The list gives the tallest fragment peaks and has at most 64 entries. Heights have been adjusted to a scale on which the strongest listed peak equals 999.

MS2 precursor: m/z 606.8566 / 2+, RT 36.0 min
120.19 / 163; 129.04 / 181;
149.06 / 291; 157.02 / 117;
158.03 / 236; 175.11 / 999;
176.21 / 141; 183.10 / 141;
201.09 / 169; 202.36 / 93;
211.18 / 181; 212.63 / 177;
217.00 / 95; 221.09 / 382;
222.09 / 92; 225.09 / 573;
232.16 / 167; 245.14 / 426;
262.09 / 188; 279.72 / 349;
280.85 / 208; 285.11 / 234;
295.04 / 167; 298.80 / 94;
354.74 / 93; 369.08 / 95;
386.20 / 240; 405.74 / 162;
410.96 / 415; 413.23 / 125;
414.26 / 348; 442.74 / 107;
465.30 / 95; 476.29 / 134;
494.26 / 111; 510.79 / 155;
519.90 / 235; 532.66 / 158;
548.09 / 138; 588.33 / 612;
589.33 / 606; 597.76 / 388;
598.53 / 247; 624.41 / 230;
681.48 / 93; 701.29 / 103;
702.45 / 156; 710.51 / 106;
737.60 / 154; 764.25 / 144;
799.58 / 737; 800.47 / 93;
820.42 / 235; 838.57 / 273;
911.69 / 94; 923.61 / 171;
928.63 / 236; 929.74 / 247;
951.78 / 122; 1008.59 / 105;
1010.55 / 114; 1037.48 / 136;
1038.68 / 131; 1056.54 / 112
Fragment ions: 175.11 = y1 | 799.58 = y7 | 245.14 = y2-NH3 | 597.76 = parent-H2O 2+ | 414.26 = b4 | 838.57 = b8 | 386.20 = a4 | 928.63 = y8 | 820.42 = b8-H2O | 285.11 = b3 | 624.41 = b6 | 262.09 = y2 | 129.04 = b2 | 923.61 = a9 | 702.45 = y6 | 737.60 = b7 | 476.29 = y4 | 494.26 = b5-NH3 | 800.47 = y7 isotope
Assignment: GAREPLITLSR
How sure: 99%
Molecular formula: C52H93N17O16; Calculated mass: 1211.6986 Da; Mass error: +0.0 ppm; Share of listed intensity explained: 39%; From protein: Transcription termination/antitermination protein NusA (nusA, I7G703); Location: 173-183; Protein's organism: Mycolicibacterium smegmatis

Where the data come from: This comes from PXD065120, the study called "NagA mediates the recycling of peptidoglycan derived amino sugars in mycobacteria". organism=Mycolicibacterium smegmatis. Protease used: trypsin. Acquired on Orbitrap Fusion. Fragments were measured at unit resolution, so match them within 0.5 m/z.